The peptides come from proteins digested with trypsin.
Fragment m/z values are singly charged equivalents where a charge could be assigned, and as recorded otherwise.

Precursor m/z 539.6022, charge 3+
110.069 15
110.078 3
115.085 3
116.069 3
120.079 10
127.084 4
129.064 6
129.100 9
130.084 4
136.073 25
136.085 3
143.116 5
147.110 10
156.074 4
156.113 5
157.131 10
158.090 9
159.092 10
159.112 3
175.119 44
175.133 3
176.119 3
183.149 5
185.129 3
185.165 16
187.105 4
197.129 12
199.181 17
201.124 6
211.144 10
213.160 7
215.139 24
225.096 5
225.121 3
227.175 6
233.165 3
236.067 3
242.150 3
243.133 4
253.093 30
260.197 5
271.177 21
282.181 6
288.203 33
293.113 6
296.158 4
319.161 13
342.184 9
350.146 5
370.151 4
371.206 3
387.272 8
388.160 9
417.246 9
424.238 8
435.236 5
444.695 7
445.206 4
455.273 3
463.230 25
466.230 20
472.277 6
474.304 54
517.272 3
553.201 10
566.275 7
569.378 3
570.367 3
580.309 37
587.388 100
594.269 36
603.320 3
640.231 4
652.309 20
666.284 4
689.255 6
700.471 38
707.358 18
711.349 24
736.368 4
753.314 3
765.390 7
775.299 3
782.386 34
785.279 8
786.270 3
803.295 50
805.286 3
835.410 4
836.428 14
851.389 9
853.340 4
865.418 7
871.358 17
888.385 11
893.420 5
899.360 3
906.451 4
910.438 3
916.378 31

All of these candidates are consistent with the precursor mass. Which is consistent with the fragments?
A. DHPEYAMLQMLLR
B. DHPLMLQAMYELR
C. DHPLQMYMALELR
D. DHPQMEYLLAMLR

B
Count the b and y ions that match: 4 for A, 14 for B, 6 for C and 4 for D.

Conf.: almost certain, 99%
What each peak is: 110.07 imm. H, 136.07 imm. Y, 158.09 y1-NH3, 175.12 y1, 225.10 a2, 253.09 b2, 271.18 y2-NH3, 288.20 y2, 342.18 PLM internal, 350.15 b3, 417.25 y3, 435.24 a4, 455.27 PLML internal, 463.23 b4, 566.28 a5, 580.31 y4, 594.27 b5, 707.36 b6, 711.35 y5, 782.39 y6, 835.41 b7, 893.42 y7-NH3, 906.45 b8, 910.44 y7